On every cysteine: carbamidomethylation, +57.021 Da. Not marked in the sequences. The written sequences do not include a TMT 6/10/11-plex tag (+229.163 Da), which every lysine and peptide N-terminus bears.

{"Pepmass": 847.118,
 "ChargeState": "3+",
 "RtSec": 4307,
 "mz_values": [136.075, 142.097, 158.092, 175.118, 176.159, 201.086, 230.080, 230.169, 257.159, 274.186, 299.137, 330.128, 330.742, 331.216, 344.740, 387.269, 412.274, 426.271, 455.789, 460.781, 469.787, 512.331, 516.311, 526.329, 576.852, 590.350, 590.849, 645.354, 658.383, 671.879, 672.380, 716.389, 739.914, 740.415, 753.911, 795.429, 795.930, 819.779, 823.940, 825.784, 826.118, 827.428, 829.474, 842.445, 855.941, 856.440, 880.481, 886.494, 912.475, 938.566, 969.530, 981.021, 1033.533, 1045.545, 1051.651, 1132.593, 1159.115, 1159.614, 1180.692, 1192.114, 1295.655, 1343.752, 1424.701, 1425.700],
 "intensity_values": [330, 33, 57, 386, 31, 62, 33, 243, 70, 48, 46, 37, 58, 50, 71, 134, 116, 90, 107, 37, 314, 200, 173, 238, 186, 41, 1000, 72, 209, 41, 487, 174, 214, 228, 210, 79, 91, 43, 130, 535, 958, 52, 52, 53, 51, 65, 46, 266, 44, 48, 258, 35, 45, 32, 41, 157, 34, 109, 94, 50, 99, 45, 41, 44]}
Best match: TKYSLEYYM[Oxidation]GLAEELVR
Assignment confidence: 99%
Other possibilities: none in contention
Calculated monoisotopic mass: 2538.3446 Da
Cleavages seen: 16 of 16
Observed mass: 2538.332 Da
Order not fixed by the main ion series: none
Peak identities: {"imm(Y)": 136.075, "y1-NH3": 158.092, "y1": 175.118, "int AE": 201.086, "intact tag": 230.169, "y2-NH3": 257.159, "y2": 274.186, "int AEE": 330.128, "b1": 331.216, "b2²⁺": 344.740, "y3": 387.269, "b3²⁺": 426.271, "b4-H2O²⁺": 460.781, "b4²⁺": 469.787, "y4": 516.311, "b5²⁺": 526.329, "b6²⁺": 590.849, "y5": 645.354, "b7²⁺": 672.380, "y6": 716.389, "b8²⁺": 753.911, "p-CH4SO³⁺": 825.784, "p-CH4SO³⁺+i": 826.118, "b9²⁺": 827.428, "y7": 829.474, "b10²⁺": 855.941, "b10²⁺+i": 856.440, "y8": 886.494, "b11²⁺": 912.475, "b4": 938.566, "y9-CH4SO": 969.530, "y9": 1033.533, "b5": 1051.651, "y10-CH4SO": 1132.593, "b6": 1180.692, "y11-CH4SO": 1295.655, "b7": 1343.752, "y12-CH4SO": 1424.701, "y12-CH4SO+i": 1425.700}

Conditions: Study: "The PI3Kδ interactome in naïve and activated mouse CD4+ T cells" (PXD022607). The sample was taken from Mus musculus. Experimental condition: material: CD4+ T cell blasts; extract: streptavidin affinity purification; mixed: p110δ-AviTag vs control pull-down, unstimulated vs TCR-stimulated. Peptides were generated by digestion with trypsin. The fragmentation method was HCD, and the measurements were made on Q Exactive Plus.